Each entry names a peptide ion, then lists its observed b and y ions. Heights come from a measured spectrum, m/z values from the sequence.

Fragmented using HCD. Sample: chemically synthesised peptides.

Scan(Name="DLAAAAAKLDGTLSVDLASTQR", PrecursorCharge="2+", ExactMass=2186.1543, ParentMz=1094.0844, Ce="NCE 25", m_z=[175.119,300.155,513.267,584.304,675.378,825.483,908.992,940.510,944.510,976.506,1036.571,1247.659,1362.686,1475.770,1603.865,1696.912], abundance=[39,55,36,62,43,52,61,100,49,40,89,82,92,63,56,34], ion=["y1","b3","b6","b7","y6","b9","y18++","b10","y19++","y9","y21++","y12","y13","y14","y15","b18"])

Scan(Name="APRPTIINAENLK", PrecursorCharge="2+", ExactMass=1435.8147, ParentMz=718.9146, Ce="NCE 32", m_z=[147.113,169.097,260.197,325.198,374.240,375.237,432.259,467.777,503.282,523.299,532.298,574.320,589.320,634.870,636.383,645.862,688.362,749.467,801.446,863.510,934.547,1063.589,1112.631,1177.632,1290.716], abundance=[99,9,56,35,59,16,54,53,12,7,35,14,30,5,46,21,14,65,9,54,34,99,34,100,47], ion=["y1","b2","y2","b3","y3","b7++","b8++","b9++","y4","b5","b10++","y5","b11++","y11++","b6","b12++","y6","b7","y7","b8","b9","b10","y10","b11","b12"])

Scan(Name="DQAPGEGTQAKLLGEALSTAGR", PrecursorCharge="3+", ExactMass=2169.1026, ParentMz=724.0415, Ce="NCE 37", m_z=[175.119,232.140,244.093,303.178,315.130,404.225,491.257,604.341,608.356,675.378,786.939,804.421,840.434,851.460,861.442,879.971,928.497,974.527,1087.611,1215.706,1286.743,1414.801,1572.870,1758.934], abundance=[12,4,100,4,15,6,22,13,3,22,3,9,3,2,59,7,20,40,40,19,17,6,2,2], ion=["y1","y2","b2","y3","b3","y4","y5","y6","y12++","y7","y16++","y8","b17++","y17++","y9","y18++","y19++","y10","y11","y12","y13","y14","y16","y18"])

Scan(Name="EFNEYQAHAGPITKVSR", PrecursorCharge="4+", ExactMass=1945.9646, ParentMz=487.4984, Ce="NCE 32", m_z=[175.119,181.113,245.161,262.151,277.118,295.685,355.877,361.219,379.556,400.753,422.242,429.264,464.782,476.597,489.314,519.611,533.312,557.625,568.830,590.362,632.860,703.446,714.391,778.913,800.499,857.520,928.557], abundance=[23,4,16,18,5,19,29,83,32,22,27,31,73,60,60,5,100,13,96,98,33,16,67,15,23,59,59], ion=["y1","y3++","y4++","y2","b2","y5++","y10+++","y3","y11+++","y7++","y12+++","y8++","y9++","y13+++","y4","y14+++","y10++","y15+++","y11++","y5","y12++","y6","y13++","y14++","y7","y8","y9"])

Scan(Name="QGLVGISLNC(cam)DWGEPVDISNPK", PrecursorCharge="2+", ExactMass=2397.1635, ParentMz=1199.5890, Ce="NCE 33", m_z=[147.113,186.087,244.166,299.171,358.208,398.240,445.241,455.261,558.325,673.352,869.473,998.515,1055.537,1241.616,1356.643,1516.674,1630.717,1743.801,1830.833], abundance=[7,28,55,68,30,9,38,12,39,25,100,13,44,23,10,12,15,7,18], ion=["y1","b2","y2","b3","y3","b4","y4","b5","y5","y6","y8","y9","y10","y11","y12","y13","y14","y15","y16"])